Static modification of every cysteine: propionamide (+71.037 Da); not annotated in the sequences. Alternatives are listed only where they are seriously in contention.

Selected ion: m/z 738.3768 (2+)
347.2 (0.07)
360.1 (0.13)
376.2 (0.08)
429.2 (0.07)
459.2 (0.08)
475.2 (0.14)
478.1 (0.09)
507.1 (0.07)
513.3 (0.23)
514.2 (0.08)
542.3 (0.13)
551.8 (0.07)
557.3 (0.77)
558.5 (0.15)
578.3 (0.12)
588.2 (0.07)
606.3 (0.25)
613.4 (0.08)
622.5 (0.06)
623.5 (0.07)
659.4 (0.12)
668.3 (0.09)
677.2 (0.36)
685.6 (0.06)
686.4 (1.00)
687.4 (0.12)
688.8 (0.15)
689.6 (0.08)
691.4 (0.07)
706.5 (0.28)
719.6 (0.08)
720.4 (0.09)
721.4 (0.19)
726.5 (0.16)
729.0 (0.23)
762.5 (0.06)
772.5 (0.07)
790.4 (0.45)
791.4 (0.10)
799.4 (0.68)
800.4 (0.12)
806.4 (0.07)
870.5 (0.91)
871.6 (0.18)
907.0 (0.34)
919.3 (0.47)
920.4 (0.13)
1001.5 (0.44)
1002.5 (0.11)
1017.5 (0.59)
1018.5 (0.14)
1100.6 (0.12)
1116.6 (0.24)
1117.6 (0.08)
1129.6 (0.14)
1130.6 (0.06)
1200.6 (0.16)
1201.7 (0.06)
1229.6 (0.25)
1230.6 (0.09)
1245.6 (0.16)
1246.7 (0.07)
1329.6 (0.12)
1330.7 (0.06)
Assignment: VMEVM(ox)AIEPLAEK (prob. 0.80) / VM(ox)EVMAIEPLAEK (prob. 0.20)
Precursor neutral mass: 1474.739 Da
Assigned peaks under the best match: 347.2 is y3, 360.1 is b3, 459.2 is b4, 557.3 is y5, 558.5 is y5 13C, 578.3 is a5, 588.2 is b5-H2O, 606.3 is b5, 623.5 is y11++, 659.4 is b6-H2O, 668.3 is y6-H2O, 677.2 is b6, 686.4 is y6, 687.4 is y6 13C, 688.8 is y12++, 772.5 is b7-H2O, 790.4 is b7, 791.4 is b7 13C, 799.4 is y7, 800.4 is y7 13C, 870.5 is y8, 871.6 is y8 13C, 919.3 is b8, 920.4 is b8 13C, 1017.5 is y9, 1018.5 is y9 13C, 1116.6 is y10, 1117.6 is y10 13C, 1129.6 is b10, 1130.6 is b10 13C, 1200.6 is b11, 1201.7 is b11 13C, 1245.6 is y11, 1246.7 is y11 13C, 1329.6 is b12, 1330.7 is b12 13C

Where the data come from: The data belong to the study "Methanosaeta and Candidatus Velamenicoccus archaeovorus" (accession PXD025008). Experimental condition: run type: fraction series; organism: Methanosaeta and Candidatus Velamenicoccus archaeovorus (enrichment culture); material: cells; medium: methanogenic medium with limonene as carbon source; extract: 10 000 S pellet (10kS cells); fraction: gel slice 02. Proteins were proteolysed with trypsin. Fragmentation by CID; spectra measured on LTQ Orbitrap Velos. Fragment masses are of low resolution, good to about 0.5 m/z.